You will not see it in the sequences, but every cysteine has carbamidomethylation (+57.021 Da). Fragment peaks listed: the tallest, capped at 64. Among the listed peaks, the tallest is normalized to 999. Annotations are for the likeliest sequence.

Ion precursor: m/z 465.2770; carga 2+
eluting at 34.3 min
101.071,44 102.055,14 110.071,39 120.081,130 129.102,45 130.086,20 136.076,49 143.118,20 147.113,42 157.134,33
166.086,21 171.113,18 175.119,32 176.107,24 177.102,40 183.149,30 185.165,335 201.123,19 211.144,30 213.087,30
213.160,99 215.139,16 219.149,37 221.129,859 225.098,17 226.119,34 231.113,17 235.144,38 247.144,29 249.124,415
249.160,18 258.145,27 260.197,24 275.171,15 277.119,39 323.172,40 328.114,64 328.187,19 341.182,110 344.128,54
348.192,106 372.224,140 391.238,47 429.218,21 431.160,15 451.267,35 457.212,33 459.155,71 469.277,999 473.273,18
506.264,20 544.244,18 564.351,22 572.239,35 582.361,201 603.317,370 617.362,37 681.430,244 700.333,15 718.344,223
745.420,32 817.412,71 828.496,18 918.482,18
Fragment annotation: imm(Q) = 101.071, imm(F) = 120.081, y1-H2O+ = 129.102, y1-NH3+ = 130.086, y1+ = 147.113, LP-CO internal = 183.149, VL-CO internal = 185.165, LP internal = 211.144, VL internal = 213.160, FV-CO internal = 219.149, a2+ = 221.129, PQ internal = 226.119, b2-H2O+ = 231.113, y4++ = 235.144, FV internal = 247.144, b2+ = 249.124, y2-NH3+ = 258.145, y2+ = 275.171, PPQ internal = 323.172, b3+ = 348.192, y3+ = 372.224, y4-H2O+ = 451.267, y4+ = 469.277, y5+ = 582.361, y6+ = 681.430, y7+ = 828.496
Peptide call: TFVLPPQK
How sure: 99%
PTMs: none; Calculated mass: 928.5382 Da; Protein's organism: Homo sapiens

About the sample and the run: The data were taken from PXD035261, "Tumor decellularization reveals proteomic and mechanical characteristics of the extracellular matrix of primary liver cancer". Sample: Homo sapiens. Digestion protease: trypsin. The instrument was Orbitrap Fusion Lumos, and the fragmentation method was HCD.